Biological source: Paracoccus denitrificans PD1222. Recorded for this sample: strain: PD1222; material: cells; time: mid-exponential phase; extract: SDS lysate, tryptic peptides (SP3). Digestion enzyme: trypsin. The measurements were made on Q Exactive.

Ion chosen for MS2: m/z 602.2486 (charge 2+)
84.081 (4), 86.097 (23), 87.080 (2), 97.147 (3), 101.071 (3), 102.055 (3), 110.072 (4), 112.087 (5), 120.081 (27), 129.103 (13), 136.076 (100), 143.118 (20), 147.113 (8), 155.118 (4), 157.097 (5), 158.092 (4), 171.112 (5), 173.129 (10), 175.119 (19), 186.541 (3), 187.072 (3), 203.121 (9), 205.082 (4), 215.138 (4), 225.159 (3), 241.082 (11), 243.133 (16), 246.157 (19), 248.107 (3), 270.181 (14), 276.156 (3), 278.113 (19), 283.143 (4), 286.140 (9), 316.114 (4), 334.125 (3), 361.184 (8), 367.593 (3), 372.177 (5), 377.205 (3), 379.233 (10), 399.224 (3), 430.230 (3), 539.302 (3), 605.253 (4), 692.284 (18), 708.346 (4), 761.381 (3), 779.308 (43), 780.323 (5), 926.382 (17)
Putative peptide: GGYFSSEDDAR
Reliability: high, 99%
Calculated monoisotopic mass: 1202.4840 Da; Share of listed intensity explained: 55%; Bonds covered: 7 of 10; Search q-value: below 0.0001; Protein: Vitamin B12-dependent ribonucleotide reductase (Pden_1384, A1B1U1); Protein positions: 124-134; Observed mass: 1202.483 Da; Order taken from the database: G1-Y3, E7-D8
Ions assigned: 102.055 imm E | 112.087 imm R-NH3 | 120.081 imm F | 136.076 imm Y | 158.092 y1-NH3 | 175.119 y1 | 187.072 int. DA | 246.157 y2 | 278.113 b3 | 361.184 y3 | 605.253 y5 | 692.284 y6 | 779.308 y7 | 926.382 y8